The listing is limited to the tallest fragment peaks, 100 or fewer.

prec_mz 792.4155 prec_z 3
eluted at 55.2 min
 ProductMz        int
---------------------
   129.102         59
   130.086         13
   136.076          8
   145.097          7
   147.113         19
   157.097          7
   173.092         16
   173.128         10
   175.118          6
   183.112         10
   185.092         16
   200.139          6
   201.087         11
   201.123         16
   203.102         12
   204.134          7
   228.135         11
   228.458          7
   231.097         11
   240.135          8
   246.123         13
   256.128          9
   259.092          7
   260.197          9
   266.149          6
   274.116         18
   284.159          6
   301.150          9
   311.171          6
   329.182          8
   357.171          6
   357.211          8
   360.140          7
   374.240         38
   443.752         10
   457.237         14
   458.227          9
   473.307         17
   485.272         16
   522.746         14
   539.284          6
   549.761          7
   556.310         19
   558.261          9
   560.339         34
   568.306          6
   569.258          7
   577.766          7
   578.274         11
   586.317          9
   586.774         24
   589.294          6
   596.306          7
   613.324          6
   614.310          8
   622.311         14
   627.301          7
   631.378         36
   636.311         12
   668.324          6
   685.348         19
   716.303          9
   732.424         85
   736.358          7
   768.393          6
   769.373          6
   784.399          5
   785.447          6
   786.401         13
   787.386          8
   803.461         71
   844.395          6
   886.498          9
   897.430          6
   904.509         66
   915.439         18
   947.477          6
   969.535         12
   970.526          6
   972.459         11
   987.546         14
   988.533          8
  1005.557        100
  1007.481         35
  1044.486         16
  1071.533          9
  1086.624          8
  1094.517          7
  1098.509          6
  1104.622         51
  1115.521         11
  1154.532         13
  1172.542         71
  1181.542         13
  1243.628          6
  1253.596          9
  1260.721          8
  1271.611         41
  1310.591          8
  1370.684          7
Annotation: y1 +K (147.113), y2 +L (260.197), y3 +N (374.240), y4 +V (473.307), y5 +S (560.339), y6 +A (631.378), y7 +T (732.424), y8 +A (803.461), y9 +T (904.509), y10 +T (1005.557), y11 +V (1104.622), y13 +GV (1260.721), b2 +AE (201.087), b3 +K (329.182), b4 +Q (457.237), b5 +V (556.310), b6 +E (685.348), b7 +T (786.401), b8 +E (915.439), b8²⁺ (458.227), b9 +E (1044.486), b9²⁺ (522.746), b10 +A (1115.521), b10²⁺ (558.261), b11 +G (1172.542), b11²⁺ (586.774), b12 +V (1271.611), b12²⁺ (636.311), b13 +V (1370.684), b14²⁺ +T (736.358), y1-H2O (129.102), y1-NH3 (130.086), y3-NH3 (357.211), y8-H2O (785.447), y9-H2O (886.498), y9-H2O²⁺ (443.752), y10-H2O (987.546), y10-NH3 (988.533), y11-H2O (1086.624), b3-H2O (311.171), b5-NH3 (539.284), b6-NH3 (668.324), b7-H2O (768.393), b7-NH3 (769.373), b8-H2O (897.430), b11-H2O (1154.532), b11-H2O²⁺ (577.766), b12-H2O (1253.596), b12-H2O²⁺ (627.301), a2 (173.092), internal-GV (157.097), internal-VT-CO (173.128), internal-VT-H2O (183.112), internal-TT-H2O (185.092), internal-QV-CO (200.139), internal-VT (201.123), internal-TT (203.102), internal-QV (228.135), internal-ET (231.097), internal-EE (259.092), internal-SVN (301.150), internal-ETE (360.140), internal-EKQV (485.272)
Matches: {"AEKQVETEEAGVVTTATASVNLK": "99%"}
Modifications: none; Calculated mass: 2374.2227 Da; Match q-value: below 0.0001; From protein: PC4 and SFRS1-interacting protein (PSIP1, O75475); Residues: 153-175; Neutral mass: 2374.225 Da; Residues the ladder does not order: A1-E2

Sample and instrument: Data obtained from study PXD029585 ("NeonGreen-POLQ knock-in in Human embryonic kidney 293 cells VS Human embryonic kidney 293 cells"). Organism of origin: Homo sapiens. Sample conditions: strain: HEK-293T; material: nuclear extract; extract: mNeonGreen-Trap immunoprecipitation. Protein cleavage by trypsin. These are HCD spectra acquired on Orbitrap Exploris 480.